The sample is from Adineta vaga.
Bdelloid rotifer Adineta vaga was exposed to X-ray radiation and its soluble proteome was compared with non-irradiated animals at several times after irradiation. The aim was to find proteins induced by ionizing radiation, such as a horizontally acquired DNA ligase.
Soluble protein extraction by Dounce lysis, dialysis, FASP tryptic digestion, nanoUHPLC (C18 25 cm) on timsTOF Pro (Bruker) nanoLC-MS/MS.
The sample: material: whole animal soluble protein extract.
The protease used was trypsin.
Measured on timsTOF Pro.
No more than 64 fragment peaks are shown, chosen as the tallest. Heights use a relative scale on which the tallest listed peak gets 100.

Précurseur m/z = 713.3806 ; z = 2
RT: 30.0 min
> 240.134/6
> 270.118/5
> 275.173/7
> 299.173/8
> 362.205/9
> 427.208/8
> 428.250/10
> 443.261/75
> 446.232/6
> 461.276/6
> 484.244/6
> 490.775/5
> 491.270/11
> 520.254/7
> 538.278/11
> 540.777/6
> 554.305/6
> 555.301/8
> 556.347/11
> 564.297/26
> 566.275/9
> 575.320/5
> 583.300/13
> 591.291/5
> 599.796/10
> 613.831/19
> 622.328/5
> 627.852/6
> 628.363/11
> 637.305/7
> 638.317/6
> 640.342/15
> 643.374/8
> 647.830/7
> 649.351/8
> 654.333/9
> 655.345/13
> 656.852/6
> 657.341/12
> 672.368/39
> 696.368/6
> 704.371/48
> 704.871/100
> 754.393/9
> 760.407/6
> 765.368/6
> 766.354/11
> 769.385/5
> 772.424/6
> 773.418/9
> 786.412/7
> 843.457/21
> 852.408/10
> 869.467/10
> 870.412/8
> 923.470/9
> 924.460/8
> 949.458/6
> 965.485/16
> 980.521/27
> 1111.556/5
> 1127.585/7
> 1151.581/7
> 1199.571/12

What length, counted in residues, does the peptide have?
14 residues long.

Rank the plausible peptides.
1. QAVFHAESIPAAGK 99%

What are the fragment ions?
240.13 is int(PAA), 275.17 is y3, 299.17 is b3, 443.26 is y5, 540.78 is b10 2+, 555.30 is a5, 556.35 is y6, 564.30 is y11 2+, 566.28 is b5-NH3, 583.30 is b5, 613.83 is y12 2+, 637.31 is b6-NH3, 640.34 is y13-H2O 2+, 643.37 is y7, 649.35 is y13 2+, 654.33 is b6, 704.37 is precursor-H2O 2+, 704.87 is precursor-NH3 2+, 765.37 is b7-H2O, 766.35 is b7-NH3, 772.42 is y8, 843.46 is y9, 852.41 is b8-H2O, 870.41 is b8, 965.49 is b9-H2O, 980.52 is y10, 1127.59 is y11, 1151.58 is b11